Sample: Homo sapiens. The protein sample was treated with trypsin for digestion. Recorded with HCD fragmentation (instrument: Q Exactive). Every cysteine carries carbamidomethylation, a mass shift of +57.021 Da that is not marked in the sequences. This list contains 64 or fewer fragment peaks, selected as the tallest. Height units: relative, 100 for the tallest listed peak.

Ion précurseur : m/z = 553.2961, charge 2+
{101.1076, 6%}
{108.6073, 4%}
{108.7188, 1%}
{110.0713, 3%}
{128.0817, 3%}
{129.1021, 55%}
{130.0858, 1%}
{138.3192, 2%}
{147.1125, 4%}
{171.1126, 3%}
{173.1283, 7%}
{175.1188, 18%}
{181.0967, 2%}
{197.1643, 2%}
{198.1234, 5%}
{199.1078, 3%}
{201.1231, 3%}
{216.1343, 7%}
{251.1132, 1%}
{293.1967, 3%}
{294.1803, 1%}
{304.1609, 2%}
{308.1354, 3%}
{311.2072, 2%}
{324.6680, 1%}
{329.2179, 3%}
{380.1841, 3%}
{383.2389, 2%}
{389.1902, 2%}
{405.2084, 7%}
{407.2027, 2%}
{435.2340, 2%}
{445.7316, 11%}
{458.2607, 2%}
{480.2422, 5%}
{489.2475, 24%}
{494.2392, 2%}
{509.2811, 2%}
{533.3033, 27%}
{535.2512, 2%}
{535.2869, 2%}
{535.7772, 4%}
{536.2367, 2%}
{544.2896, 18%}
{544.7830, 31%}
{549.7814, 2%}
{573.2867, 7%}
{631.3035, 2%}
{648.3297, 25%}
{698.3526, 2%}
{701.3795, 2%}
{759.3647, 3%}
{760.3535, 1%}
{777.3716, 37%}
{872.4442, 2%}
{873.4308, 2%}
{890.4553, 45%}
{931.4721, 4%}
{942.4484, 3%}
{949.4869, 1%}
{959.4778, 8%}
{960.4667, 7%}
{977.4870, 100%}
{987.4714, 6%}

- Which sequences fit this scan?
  {"KSLEDKTER": "99%"}

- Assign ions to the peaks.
  y1 175.1188, y2 304.1609, y3 405.2084, y4 533.3033, y5 648.3297, y5^2 324.6680, y6 777.3716, y6^2 389.1902, y7 890.4553, y7^2 445.7316, y8 977.4870, y8^2 489.2475, b2 216.1343, b3 329.2179, b4 458.2607, b5 573.2867, b6 701.3795, b8 931.4721, y5-NH3 631.3035, y6-H2O 759.3647, y6-H2O^2 380.1841, y7-H2O 872.4442, y7-NH3 873.4308, y8-H2O 959.4778, y8-NH3 960.4667, y8-H2O^2 480.2422, b2-H2O 198.1234, b2-NH3 199.1078, b3-H2O 311.2072, a1 101.1076, parent-H2O^2 544.2896, parent-NH3^2 544.7830, int. SL-CO 173.1283, int. SL 201.1231

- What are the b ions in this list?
  b2, b3, b4, b5, b6 and b8.